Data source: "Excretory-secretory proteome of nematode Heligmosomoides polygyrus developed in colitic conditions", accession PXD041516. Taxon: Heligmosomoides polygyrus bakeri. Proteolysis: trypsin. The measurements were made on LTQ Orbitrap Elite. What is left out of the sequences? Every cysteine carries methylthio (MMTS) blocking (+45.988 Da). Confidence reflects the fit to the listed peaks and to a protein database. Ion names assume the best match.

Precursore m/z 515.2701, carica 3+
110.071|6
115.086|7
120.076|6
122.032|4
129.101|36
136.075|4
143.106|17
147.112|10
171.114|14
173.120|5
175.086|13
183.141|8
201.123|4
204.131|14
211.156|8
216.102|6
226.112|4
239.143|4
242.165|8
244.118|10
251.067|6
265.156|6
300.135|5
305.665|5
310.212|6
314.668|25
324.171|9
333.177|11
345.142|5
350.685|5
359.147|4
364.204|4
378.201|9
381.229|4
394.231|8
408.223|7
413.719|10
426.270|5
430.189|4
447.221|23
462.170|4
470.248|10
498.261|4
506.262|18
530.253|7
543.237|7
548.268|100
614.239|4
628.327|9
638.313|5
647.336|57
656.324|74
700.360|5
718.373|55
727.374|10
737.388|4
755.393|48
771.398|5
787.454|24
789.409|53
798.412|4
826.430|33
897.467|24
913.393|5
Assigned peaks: 147.11 = y1, 204.13 = y2, 333.18 = y3, 447.22 = y4, 548.27 = y5, 647.34 = y6, 324.17 = y6++, 718.37 = y7, 789.41 = y8, 543.24 = b5, 656.32 = b6, 755.39 = b7, 378.20 = b7++, 826.43 = b8, 413.72 = b8++, 897.47 = b9, 129.10 = y1-H2O, 430.19 = y4-NH3, 530.25 = y5-H2O, 700.36 = y7-H2O, 350.69 = y7-H2O++, 771.40 = y8-H2O, 638.31 = b6-H2O, 737.39 = b7-H2O, 628.33 = a6, 171.11 = internal-VA, 201.12 = internal-VT, 310.21 = internal-PIV, 345.14 = internal-TNE
Best match: DSDKPIVAAVTNEGK
Confidence in the match: 0.99
PTMs: none
Chemical formula: C65H110N18O25
Monoisotopic mass: 1542.7890 Da
Precursor mass error: -0.3 ppm
Intensity explained: 70%
Cleavages seen: 10 of 14
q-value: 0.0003
Protein's organism: Heligmosomoides polygyrus
Observed mass: 1542.788 Da